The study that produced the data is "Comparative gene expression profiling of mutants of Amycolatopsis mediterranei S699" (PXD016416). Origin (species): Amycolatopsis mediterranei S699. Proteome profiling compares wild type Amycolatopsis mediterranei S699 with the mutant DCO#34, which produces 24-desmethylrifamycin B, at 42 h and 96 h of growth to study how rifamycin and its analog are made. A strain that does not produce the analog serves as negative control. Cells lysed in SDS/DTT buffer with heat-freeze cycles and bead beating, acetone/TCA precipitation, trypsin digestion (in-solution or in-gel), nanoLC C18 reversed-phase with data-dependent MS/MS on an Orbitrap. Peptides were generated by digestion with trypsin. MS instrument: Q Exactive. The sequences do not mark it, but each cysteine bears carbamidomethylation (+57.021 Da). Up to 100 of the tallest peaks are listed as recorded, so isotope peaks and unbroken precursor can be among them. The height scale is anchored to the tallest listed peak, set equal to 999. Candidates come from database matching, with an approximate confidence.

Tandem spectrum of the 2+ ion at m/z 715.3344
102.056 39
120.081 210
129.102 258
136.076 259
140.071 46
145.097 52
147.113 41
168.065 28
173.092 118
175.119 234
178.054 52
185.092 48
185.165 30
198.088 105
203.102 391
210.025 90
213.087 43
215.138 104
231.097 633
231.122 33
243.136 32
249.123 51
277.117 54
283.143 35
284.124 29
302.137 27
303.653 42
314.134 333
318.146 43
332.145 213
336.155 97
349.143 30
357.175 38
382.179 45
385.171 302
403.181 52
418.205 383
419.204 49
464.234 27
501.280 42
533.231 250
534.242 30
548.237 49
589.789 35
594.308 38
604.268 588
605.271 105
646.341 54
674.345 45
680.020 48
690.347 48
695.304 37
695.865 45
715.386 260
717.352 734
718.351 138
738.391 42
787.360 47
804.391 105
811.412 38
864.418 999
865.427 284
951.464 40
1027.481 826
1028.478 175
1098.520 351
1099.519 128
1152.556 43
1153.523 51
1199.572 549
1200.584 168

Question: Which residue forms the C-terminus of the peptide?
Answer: R = arginine.

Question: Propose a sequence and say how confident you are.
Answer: TETAYFLADNER
Probability correct: 0.99

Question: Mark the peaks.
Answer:
immonium E	102.06
immonium F	120.08
immonium Y	136.08
TA-CO internal	145.10
TA internal	173.09
y1	175.12
a2	203.10
b2-H2O	213.09
b2	231.10
ETA-H2O internal	284.12
ETA internal	302.14
b3-H2O	314.13
TAY-H2O internal	318.15
b3	332.15
TAY internal	336.16
AYF internal	382.18
b4-H2O	385.17
b4	403.18
y3	418.21
y4	533.23
b5-H2O	548.24
y5	604.27
y5+i	605.27
b6-H2O	695.30
y6	717.35
y6+i	718.35
y7	864.42
y7+i	865.43
y8	1027.48
y8+i	1028.48
y9	1098.52
y9+i	1099.52
y10	1199.57
y10+i	1200.58